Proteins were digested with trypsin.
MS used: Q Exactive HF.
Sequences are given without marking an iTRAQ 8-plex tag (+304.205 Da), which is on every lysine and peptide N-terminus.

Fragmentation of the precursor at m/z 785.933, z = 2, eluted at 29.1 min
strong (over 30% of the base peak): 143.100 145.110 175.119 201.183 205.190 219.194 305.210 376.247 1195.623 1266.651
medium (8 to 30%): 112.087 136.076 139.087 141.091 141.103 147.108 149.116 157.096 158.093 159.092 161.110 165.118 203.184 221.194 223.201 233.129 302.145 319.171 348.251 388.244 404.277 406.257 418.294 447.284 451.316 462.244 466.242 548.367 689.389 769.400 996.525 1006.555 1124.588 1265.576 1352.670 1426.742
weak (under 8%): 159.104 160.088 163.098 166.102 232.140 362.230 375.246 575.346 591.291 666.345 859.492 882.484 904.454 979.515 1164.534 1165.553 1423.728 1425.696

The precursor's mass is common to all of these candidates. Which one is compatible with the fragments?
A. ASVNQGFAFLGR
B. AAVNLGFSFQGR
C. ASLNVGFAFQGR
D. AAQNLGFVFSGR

The peptide is AAQNLGFVFSGR (D).

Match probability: 99%
Peak annotations: 112.087 [immonium R-NH3], 158.093 [y1-NH3], 175.119 [y1], 232.140 [y2], 302.145 [y3-NH3], 319.171 [y3], 348.251 [a1], 376.247 [b1], 447.284 [b2], 466.242 [y4], 575.346 [b3], 689.389 [b4], 769.400 [y7], 859.492 [b6], 882.484 [y8], 996.525 [y9], 1006.555 [b7], 1124.588 [y10], 1195.623 [y11]